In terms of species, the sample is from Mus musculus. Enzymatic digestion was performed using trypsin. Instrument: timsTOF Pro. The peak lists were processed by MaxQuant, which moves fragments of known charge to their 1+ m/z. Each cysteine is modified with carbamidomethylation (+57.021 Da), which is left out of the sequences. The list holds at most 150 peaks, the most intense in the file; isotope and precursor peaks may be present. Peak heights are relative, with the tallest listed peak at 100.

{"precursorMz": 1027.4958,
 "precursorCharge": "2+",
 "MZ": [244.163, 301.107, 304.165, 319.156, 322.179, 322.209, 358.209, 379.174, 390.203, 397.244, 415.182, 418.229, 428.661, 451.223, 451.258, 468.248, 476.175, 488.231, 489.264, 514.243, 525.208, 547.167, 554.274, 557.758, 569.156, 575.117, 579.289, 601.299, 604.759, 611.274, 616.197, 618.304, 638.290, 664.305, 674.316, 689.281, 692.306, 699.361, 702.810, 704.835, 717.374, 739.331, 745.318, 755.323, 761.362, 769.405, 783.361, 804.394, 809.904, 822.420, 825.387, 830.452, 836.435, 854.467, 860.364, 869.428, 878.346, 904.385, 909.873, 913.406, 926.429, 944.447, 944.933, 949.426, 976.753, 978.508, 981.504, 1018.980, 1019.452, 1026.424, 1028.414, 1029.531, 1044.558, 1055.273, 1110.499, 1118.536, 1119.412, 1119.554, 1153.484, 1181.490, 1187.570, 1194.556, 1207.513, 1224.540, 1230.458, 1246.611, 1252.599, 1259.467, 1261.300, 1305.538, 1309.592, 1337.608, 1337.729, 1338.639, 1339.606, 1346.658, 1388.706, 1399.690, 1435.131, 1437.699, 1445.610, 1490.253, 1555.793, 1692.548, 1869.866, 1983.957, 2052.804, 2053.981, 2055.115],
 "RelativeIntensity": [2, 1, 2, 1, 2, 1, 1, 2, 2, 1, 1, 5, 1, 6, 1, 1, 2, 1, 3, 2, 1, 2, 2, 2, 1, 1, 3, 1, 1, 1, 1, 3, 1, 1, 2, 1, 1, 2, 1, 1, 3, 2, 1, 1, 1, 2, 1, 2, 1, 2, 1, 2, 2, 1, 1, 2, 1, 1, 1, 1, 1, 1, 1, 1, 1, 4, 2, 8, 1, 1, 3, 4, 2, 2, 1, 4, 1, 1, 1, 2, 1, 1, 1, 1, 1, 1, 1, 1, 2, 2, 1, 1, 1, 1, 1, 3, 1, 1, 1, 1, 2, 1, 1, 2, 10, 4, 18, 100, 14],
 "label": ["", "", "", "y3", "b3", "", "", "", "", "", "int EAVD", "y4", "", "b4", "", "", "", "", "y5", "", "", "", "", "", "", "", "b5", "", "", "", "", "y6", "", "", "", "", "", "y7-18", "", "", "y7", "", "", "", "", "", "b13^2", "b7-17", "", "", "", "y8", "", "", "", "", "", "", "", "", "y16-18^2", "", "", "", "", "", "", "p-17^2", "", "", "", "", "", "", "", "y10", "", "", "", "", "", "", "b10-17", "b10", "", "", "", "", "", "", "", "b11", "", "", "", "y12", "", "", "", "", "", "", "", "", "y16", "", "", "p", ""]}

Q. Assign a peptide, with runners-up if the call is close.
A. ALHEQEIDCQLVEAVDGK (0.99)

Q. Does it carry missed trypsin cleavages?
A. Zero missed sites.

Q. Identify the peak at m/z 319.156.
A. m/z 319.156, ion y3, the last 3 residues (DGK), charge 1+.

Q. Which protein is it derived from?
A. Procollagen galactosyltransferase 1 (Colgalt1, Q8K297), residues 356 to 373.

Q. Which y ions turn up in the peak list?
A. y3, y4, y5, y6, y7, y8, y10, y12 and y16.